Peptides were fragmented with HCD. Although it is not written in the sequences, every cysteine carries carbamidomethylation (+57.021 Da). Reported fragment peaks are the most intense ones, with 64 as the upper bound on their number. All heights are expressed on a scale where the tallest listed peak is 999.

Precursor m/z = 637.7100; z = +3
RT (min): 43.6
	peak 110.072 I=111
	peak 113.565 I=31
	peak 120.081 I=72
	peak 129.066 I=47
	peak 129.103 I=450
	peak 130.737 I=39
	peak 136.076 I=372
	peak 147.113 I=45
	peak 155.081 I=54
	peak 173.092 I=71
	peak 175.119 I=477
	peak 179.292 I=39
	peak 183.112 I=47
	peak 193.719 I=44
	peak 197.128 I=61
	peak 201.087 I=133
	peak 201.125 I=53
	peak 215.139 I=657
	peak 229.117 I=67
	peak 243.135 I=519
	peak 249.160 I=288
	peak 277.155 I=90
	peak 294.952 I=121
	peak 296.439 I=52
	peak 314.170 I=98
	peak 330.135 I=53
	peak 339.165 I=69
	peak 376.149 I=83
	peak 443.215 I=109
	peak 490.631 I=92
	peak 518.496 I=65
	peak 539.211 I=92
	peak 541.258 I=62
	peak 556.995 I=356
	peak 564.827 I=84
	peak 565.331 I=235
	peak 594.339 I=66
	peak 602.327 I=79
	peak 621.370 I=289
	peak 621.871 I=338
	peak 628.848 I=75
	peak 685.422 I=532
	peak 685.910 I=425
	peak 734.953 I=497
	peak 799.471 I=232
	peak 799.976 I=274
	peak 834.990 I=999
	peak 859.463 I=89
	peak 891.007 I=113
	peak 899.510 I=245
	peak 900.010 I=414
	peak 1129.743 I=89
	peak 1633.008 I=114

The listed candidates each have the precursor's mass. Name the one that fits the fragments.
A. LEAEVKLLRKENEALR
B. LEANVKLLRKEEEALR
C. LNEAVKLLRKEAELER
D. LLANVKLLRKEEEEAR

LEAEVKLLRKENEALR, listed as A.

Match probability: 90%
Labelled peaks: 834.990 y14²⁺ | 215.139 a2 | 685.422 y11²⁺ | 243.135 b2 | 734.953 y12²⁺ | 175.119 y1 | 900.010 y15²⁺ isotope | 556.995 y14³⁺ | 621.871 y10²⁺ isotope | 621.370 y10²⁺ | 799.976 y13²⁺ isotope | 899.510 y15²⁺ | 799.471 y13²⁺ | 201.087 internal-EA | 891.007 y15-NH3²⁺ | 443.215 b4 | 314.170 b3 | 859.463 y7 | 564.827 y9²⁺ | 602.327 y5 | 173.092 internal-EA-CO | 229.117 internal-EV | 201.125 internal-EV-CO